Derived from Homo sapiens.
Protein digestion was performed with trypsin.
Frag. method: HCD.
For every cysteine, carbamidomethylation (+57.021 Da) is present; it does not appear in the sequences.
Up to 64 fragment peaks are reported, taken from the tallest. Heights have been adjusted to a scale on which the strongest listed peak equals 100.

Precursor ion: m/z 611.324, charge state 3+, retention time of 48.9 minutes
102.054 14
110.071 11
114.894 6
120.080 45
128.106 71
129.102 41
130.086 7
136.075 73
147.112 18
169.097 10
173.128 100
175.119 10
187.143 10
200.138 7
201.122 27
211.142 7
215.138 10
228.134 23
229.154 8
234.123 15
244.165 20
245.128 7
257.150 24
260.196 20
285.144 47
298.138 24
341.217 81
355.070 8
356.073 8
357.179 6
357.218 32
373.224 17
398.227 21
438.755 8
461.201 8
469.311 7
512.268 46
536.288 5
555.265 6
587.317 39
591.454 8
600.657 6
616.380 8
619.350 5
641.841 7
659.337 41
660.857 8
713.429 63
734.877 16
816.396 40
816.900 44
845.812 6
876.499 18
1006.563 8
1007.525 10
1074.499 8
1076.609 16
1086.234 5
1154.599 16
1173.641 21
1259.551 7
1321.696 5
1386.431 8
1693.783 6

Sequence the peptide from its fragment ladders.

Neutral precursor mass: 1830.950 Da, from m/z 611.324 at charge 3+.

We read the y series from the C-terminus, starting from water plus a proton (19.018):
y1 147.112: +128.094 = K
y2 244.165: +97.053 = P
y3 341.217: +97.052 = P
y4 469.311: +128.094 = K
y5 616.380: +147.069 = F
y6 713.429: +97.049 = P
y7 876.499: +163.070 = Y
What is left from the last y ion to MH+: 955.46 = a stretch that the mass alone does not identify

From a start of one proton (1.007), the b ions read from the N-terminal end:
b2 285.144: +284.137 = a gap that could be F + H
b3 398.227: +113.083 = L/I
b4 512.268: +114.041 = N
b5 659.337: +147.069 = F

Joining the ladders at b 659.337 and y 876.499: 297.13 = a stretch that the mass alone does not identify

Result: {284.137}LNF{297.13}YPFKPPK, incomplete where a mass is shown. L = Leu or Ile.

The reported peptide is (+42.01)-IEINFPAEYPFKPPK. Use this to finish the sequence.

284.137: (+42.01)-IE, 284.137 by calculation
297.13: PAE, 297.132 by calculation
Peptide mass: 1830.956 Da (calculated).

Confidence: secure
Peak identities:
ion	m/z
immonium E	102.054
immonium F	120.080
a1	128.106
y1-H2O	129.102
y1-NH3	130.086
immonium Y	136.075
y1	147.112
int PA	169.097
int IN-CO	200.138
int IN	228.134
y2	244.165
int FP	245.128
a2	257.150
b2	285.144
int PAE	298.138
y3	341.217
y6 2+	357.218
int PFK	373.224
b3	398.227
y7 2+	438.755
int PAEY	461.201
y4	469.311
b4	512.268
int YPFK	536.288
y10 2+	587.317
y5	616.380
b5	659.337
y11 2+	660.857
y6	713.429
y7	876.499